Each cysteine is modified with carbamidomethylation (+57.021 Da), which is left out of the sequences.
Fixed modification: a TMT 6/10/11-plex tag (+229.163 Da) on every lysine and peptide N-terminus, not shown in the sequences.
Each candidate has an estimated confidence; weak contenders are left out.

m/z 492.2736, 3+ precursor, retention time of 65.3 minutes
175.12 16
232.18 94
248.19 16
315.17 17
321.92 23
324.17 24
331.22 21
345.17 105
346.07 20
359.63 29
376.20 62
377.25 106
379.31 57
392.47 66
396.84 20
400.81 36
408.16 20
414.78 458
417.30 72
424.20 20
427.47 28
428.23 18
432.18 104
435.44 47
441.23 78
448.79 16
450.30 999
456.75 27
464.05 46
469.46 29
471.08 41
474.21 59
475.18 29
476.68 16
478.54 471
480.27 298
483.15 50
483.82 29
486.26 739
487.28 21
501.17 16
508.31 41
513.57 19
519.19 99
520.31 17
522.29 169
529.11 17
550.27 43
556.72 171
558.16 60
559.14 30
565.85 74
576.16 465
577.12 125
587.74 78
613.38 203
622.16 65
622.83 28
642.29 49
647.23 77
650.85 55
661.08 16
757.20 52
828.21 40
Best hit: ADLIDAAGSSLGR (confidence 99%)
Theoretical neutral mass: 1473.7990 Da
Precursor error: -0.0 ppm
Share of listed intensity explained: 73%
Bonds covered: 10 of 12
Measured neutral mass: 1473.799 Da
Stretches of unproven order: D2-I4
Interpreted peaks:
175.12 16 ?
232.18 94 y_2+
248.19 16 ?
315.17 17 ?
321.92 23 ?
324.17 24 y_7++
331.22 21 ?
345.17 105 y_3+
346.07 20 ?
359.63 29 y_8++
376.20 62 ?
377.25 106 ?
379.31 57 ?
392.47 66 ?
396.84 20 ?
400.81 36 ?
408.16 20 ?
414.78 458 b_6++
417.30 72 y_9++
424.20 20 ?
427.47 28 ?
428.23 18 ?
432.18 104 y_4+
435.44 47 ?
441.23 78 ?
448.79 16 ?
450.30 999 b_7++
456.75 27 ?
464.05 46 ?
469.46 29 ?
471.08 41 ?
474.21 59 ?
475.18 29 ?
476.68 16 ?
478.54 471 b_8++
480.27 298 ?
483.15 50 ?
483.82 29 ?
486.26 739 precursor-H2O+++
487.28 21 ?
501.17 16 ?
508.31 41 ?
513.57 19 ?
519.19 99 y_5+
520.31 17 y_5+ isotope
522.29 169 b_9++
529.11 17 ?
550.27 43 ?
556.72 171 b_10-H2O++
558.16 60 ?
559.14 30 ?
565.85 74 b_10++
576.16 465 y_6+
577.12 125 y_6+ isotope
587.74 78 y_12++
613.38 203 b_11-H2O++
622.16 65 ?
622.83 28 ?
642.29 49 b_4+
647.23 77 y_7+
650.85 55 b_12++
661.08 16 ?
757.20 52 ?
828.21 40 ?

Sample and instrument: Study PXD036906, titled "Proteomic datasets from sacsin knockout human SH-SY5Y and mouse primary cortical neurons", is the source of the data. Species sampled: Mus musculus. The proteins had been digested by trypsin. Fragmentation by CID. MS2 resolution: low (0.5 m/z tolerance).